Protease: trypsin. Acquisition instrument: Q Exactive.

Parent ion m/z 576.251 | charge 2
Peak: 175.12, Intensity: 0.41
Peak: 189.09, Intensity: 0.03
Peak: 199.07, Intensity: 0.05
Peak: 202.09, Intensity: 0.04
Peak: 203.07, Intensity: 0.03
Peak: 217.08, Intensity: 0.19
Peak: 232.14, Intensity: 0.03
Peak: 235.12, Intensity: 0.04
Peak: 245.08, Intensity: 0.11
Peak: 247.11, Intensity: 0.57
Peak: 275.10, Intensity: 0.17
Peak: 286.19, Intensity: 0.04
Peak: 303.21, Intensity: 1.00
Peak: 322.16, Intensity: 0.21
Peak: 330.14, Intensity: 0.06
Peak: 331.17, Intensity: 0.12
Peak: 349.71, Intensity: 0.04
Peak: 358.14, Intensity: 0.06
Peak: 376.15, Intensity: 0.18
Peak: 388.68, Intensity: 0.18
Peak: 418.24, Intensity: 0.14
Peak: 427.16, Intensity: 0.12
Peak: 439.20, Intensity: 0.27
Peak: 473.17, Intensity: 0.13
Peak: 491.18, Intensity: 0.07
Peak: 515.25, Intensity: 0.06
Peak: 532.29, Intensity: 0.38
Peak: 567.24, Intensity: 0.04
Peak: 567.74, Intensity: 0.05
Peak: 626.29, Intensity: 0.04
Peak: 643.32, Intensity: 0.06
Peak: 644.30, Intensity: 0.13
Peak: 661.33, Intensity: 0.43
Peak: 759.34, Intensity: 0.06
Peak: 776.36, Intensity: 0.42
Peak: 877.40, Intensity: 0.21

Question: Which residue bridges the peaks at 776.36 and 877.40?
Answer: A difference of 101.04 is observed; it matches threonine (T), residue mass 101.05.

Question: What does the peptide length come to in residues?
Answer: Its length is 9 residues.

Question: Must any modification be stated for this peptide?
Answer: Yes, list cyclisation to pyroglutamate on the N-terminus.

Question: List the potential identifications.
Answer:
1. [Gln->pyro-Glu]-QYTDENDKR: 0.99

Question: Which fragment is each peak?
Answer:
175.12 y1
189.09 int(TD-CO)
199.07 int(TD-H2O)
217.08 int(TD)
245.08 int(DE)
247.11 a2
275.10 b2
286.19 y2-NH3
303.21 y2
322.16 y5-H2O++
331.17 y5++
358.14 b3-H2O
376.15 b3
388.68 y6++
418.24 y3
439.20 y7++
473.17 b4-H2O
491.18 b4
515.25 y4-NH3
532.29 y4
567.24 prec-H2O++
567.74 prec-NH3++
643.32 y5-H2O
644.30 y5-NH3
661.33 y5
776.36 y6
877.40 y7

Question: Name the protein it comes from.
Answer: NADH-quinone oxidoreductase subunit G (nuoG, Q9I0J6), residues 52 to 60.

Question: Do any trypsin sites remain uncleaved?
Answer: 1, on the C-terminal side of K8.